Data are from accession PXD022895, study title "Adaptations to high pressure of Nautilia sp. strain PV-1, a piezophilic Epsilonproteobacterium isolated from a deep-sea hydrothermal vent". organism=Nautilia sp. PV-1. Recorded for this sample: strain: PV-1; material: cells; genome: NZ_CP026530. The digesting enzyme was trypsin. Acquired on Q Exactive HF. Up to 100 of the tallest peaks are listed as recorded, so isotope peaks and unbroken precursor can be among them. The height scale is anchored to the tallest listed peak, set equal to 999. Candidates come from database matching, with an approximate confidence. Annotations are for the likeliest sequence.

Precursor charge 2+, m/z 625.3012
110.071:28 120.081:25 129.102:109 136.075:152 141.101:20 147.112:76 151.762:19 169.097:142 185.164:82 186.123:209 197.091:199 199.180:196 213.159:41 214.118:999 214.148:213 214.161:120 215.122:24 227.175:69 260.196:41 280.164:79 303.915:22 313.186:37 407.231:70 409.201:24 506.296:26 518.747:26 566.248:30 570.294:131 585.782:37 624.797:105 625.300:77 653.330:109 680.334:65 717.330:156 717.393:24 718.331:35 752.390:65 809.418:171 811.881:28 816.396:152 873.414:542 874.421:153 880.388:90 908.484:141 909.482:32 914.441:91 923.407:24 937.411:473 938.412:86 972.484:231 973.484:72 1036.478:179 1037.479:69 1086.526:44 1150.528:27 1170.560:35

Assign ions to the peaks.
y1 +K = 147.112, y2 +L = 260.196, y3 +M[+15.9949] = 407.231, y4 +Y = 570.294, y5 +M[+15.9949] = 717.330, y6 +Y = 880.388, y7 +G = 937.411, y8 +V = 1036.478, y8^2+ = 518.747, y9 +N = 1150.528, b2 +VN = 214.118, b3 +V = 313.186, y1-H2O = 129.102, y4-CH4SO = 506.296, y5-CH4SO = 653.330, y6-CH4SO = 816.396, y7-CH4SO = 873.414, y8-CH4SO = 972.484, y9-CH4SO = 1086.526, b2-NH3 = 197.091, a2 = 186.123, parent^2+ = 625.300, imm Y = 136.075, b2 iso1 = 215.122, y5 iso1 = 718.331, y7-CH4SO iso1 = 874.421, y7 iso1 = 938.412, y8-CH4SO iso1 = 973.484, y8 iso1 = 1037.479

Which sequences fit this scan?
1. VNVGYM[+15.9949]YM[+15.9949]LK | 0.99

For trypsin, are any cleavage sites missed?
No site was missed.

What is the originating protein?
DNA-directed RNA polymerase subunit beta (rpoB, B9L7J6, Nautilia profundicola), residues 1255 to 1264.

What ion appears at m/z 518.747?
You are looking at y8^2+ at m/z 518.747, which corresponds to the last 8 residues (VGYMYMLK), charge 2+.